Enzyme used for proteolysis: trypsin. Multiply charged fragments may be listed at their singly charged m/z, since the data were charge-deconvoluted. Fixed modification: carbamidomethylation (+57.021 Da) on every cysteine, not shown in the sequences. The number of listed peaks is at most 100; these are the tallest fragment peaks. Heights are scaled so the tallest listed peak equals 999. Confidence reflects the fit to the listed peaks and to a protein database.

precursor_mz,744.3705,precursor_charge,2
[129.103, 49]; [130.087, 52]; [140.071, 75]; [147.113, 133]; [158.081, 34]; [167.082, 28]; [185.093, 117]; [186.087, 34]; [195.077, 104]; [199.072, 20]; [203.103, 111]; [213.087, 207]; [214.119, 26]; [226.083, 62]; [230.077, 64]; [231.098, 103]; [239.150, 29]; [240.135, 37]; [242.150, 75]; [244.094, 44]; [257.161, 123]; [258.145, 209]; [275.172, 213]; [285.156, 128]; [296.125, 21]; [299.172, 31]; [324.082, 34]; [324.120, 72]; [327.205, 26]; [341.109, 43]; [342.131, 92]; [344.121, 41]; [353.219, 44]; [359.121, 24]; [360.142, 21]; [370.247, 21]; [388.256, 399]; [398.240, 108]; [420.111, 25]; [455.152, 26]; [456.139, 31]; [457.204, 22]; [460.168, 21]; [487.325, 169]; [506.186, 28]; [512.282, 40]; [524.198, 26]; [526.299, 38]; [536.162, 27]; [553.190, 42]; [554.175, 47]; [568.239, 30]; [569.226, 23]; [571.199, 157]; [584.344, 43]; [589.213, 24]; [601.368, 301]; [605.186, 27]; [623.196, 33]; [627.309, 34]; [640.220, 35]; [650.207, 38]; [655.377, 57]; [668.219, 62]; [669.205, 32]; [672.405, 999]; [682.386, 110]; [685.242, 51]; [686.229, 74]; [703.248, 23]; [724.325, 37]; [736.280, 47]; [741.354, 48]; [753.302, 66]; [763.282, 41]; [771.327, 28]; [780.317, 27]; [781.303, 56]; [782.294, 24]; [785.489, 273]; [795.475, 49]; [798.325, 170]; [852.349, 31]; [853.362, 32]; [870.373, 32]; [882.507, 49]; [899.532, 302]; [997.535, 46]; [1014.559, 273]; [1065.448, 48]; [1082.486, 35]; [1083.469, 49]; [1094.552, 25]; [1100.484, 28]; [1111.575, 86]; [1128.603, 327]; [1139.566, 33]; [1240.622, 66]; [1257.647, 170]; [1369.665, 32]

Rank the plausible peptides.
ETENDNIANVLQK, probability 0.99

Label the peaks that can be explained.
672.405: y6 | 388.256: y3 | 1128.603: y10 | 899.532: y8 | 601.368: y5 | 785.489: y7 | 1014.559: y9 | 275.172: y2 | 258.145: y2-NH3 | 213.087: b2-H2O | 1257.647: y11 | 798.325: b7-H2O | 487.325: y4 | 571.199: b5-H2O | 147.113: y1 | 285.156: internal ANV | 257.161: y2-H2O | 203.103: a2 | 398.240: internal IANV | 231.098: b2 | 342.131: b3-H2O | 1111.575: y10-NH3 | 242.150: internal LQ | 686.229: b6-NH3 | 1240.622: y11-NH3 | 230.077: internal ND | 226.083: internal EN-H2O | 655.377: y6-NH3 | 130.087: y1-NH3 | 685.242: b6-H2O | 1083.469: b10-NH3 | 882.507: y8-NH3 | 129.103: y1-H2O | 997.535: y9-NH3 | 244.094: internal EN | 341.109: internal END-H2O | 584.344: y5-NH3 | 344.121: internal NDN | 1082.486: b10-H2O | 186.087: internal AN | 299.172: internal NIA | 1100.484: b10 | 214.119: internal NV | 327.205: internal NVL | 589.213: b5 | 359.121: internal END | 703.248: b6 | 457.204: internal NDNI | 460.168: internal TEND | 370.247: y3-H2O | 360.142: b3

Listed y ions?
y1, y2, y3, y4, y5, y6, y7, y8, y9, y10 and y11.

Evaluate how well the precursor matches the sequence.
Expected m/z 744.3705; deviation +0.1 ppm.

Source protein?
Importin-7 isoform X1 (LOC113508374, A0A7E5X1V3, Trichoplusia ni), residues 554 to 566.